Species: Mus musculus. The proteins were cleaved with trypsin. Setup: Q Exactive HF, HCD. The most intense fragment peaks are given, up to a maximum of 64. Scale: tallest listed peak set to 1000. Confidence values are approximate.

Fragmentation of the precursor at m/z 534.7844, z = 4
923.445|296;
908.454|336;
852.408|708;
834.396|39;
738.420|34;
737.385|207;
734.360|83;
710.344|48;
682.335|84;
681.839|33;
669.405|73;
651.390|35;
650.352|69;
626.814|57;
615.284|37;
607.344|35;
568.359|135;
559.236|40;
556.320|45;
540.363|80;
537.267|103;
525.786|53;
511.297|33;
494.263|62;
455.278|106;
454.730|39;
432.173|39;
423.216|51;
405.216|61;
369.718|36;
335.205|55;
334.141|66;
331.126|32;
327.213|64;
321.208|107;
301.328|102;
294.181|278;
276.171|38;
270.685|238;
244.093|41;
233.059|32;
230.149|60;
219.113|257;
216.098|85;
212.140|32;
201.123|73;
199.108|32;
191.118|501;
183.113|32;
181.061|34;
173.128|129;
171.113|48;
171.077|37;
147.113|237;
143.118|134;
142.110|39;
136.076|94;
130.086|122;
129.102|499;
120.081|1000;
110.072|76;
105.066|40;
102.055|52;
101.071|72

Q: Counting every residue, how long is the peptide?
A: It has 19 residues.

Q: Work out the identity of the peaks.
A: y1 (147.11), y2 (294.18), y4 (494.26), y5 (607.34), y8 (908.45), y8^2 (454.73), y11^2 (626.81), y13^2 (734.36), b2 (171.11), b3 (327.21), b5 (568.36), b6 (669.41), b6^2 (335.21), y1-18 (129.10), y1-17 (130.09), y3-18 (405.22), y12-18^2 (681.84), y12-17^2 (682.34), b5-17^2 (276.17), b6-18 (651.39), b7-18 (738.42), b7-18^2 (369.72), a2 (143.12), a5 (540.36), internal-PT (199.11), internal-TK-18 (212.14), internal-SQ (216.10), internal-TK (230.15), internal-QD (244.09), internal-SQD (331.13), internal-TSQD (432.17), internal-PTCLAE (615.28), imm Q (101.07), imm E (102.06), imm F (120.08)

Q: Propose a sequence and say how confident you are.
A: GIRQLTSQDTKPTCLAEFK (secure, 99%)
Probable co-eluting peptide: FADSLNEFK [z=2] - b2 (219.11), b3 (334.14), y4 (537.27), y5 (650.35), y6 (737.39), y7 (852.41), y8 (923.45)